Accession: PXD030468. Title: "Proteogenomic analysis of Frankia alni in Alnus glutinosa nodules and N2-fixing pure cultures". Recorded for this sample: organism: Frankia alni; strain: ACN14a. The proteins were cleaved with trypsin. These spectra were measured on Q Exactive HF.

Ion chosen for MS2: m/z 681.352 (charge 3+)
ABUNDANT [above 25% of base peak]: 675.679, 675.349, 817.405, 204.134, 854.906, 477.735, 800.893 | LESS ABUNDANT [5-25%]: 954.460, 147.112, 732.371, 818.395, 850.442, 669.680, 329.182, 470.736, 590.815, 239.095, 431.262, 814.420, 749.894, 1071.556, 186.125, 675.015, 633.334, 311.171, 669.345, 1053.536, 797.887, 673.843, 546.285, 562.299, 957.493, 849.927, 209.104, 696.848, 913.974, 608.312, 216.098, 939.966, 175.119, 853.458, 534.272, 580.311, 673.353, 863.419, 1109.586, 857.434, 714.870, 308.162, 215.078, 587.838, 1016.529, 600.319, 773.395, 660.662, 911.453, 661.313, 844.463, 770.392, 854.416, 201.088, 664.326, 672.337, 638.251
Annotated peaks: 675.679 precursor-NH3 3+, 675.349 precursor-H2O 3+, 204.134 y_2, 800.893 y_15 2+, 147.112 y_1, 732.371 y_14 2+, 329.182 b_3, 186.125 y_2-H2O, 633.334 b_6-NH3, 311.171 b_3-H2O, 1053.536 y_10, 562.299 b_5-NH3, 957.493 y_18 2+, 209.104 int HA, 696.848 y_13 2+, 913.974 y_17 2+, 216.098 b_2, 939.966 b_18-NH3 2+, 857.434 y_16 2+, 911.453 b_17-NH3 2+, 770.392 b_7-NH3
Proposed peptides:
#1 QSLLHAHTTLHGVDDNVGK: near certain, 99%
Mods: none; Molecular formula: C87H140N28O29; Measured neutral mass: 2041.034 Da